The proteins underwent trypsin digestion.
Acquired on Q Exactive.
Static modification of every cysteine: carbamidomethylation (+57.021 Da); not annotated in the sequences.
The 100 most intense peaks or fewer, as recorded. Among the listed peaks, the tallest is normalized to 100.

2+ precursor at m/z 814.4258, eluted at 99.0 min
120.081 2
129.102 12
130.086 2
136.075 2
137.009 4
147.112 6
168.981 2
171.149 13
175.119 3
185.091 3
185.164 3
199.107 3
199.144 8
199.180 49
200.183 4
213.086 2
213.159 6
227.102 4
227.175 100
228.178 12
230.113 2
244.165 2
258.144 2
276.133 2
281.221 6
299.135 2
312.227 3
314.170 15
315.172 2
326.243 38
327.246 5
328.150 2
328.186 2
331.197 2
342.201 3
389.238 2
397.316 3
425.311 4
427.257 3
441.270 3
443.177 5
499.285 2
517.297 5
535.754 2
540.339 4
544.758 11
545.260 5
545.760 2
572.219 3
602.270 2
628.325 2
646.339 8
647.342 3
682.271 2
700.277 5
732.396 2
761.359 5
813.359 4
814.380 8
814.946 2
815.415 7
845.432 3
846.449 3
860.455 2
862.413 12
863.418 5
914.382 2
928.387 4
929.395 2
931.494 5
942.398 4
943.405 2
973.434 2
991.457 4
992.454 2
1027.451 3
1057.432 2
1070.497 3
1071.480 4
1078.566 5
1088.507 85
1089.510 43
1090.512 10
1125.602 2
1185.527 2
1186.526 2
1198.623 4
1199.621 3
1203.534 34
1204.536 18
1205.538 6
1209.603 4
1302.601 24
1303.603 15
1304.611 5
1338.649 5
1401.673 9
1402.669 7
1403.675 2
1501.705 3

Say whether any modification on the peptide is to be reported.
Yes. Reportable: deamidation on Q13.

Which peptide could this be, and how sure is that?
LLVVDPETDEQLQ(+0.98)K, 0.99

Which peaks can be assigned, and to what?
ion	m/z
y1+	147.112
y3+	389.238
y4+	517.297
y5+	646.339
y6+	761.359
y7+	862.413
y8+	991.457
y9+	1088.507
y9++	544.758
y10+	1203.534
y10++	602.270
y11+	1302.601
y12+	1401.673
b2+	227.175
b3+	326.243
b4+	425.311
b5+	540.339
y1-H2O+	129.102
y1-NH3+	130.086
y2-H2O+	258.144
y4-H2O+	499.285
y5-H2O+	628.325
y9-H2O+	1070.497
y9-NH3+	1071.480
y9-H2O++	535.754
y10-H2O+	1185.527
a2+	199.180
a4+	397.316
internal-VV-CO	171.149
internal-DP-CO	185.091
internal-LV-CO	185.164
internal-PE-CO	199.107
internal-VV	199.144
internal-DP	213.086
internal-LV	213.159
internal-PE	227.102
internal-LVV	312.227
internal-VVD	314.170
internal-PET	328.150
internal-LVVD	427.257
internal-DPET	443.177
internal-PETDE	572.219
internal-PETDEQ	700.277
a2+ iso1	200.183
b2+ iso1	228.178
internal-VVD iso1	315.172
b3+ iso1	327.246
y9++ iso1	545.260
y9++ iso2	545.760
y5+ iso1	647.342
y7+ iso1	863.418
y8+ iso1	992.454
y9+ iso1	1089.510
y9+ iso2	1090.512
y10-H2O+ iso1	1186.526
y10+ iso1	1204.536
y10+ iso2	1205.538
y11+ iso1	1303.603
y11+ iso2	1304.611
y12+ iso1	1402.669
y12+ iso2	1403.675

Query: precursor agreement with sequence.
Compared with the calculated m/z (814.4249), the error amounts to +1.1 ppm.

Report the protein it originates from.
Na(+)/H(+) exchange regulatory cofactor NHE-RF1 (NHERF1, F6TPX1, Macaca mulatta), residues 88 to 101; number of other genes with the same peptide: 1.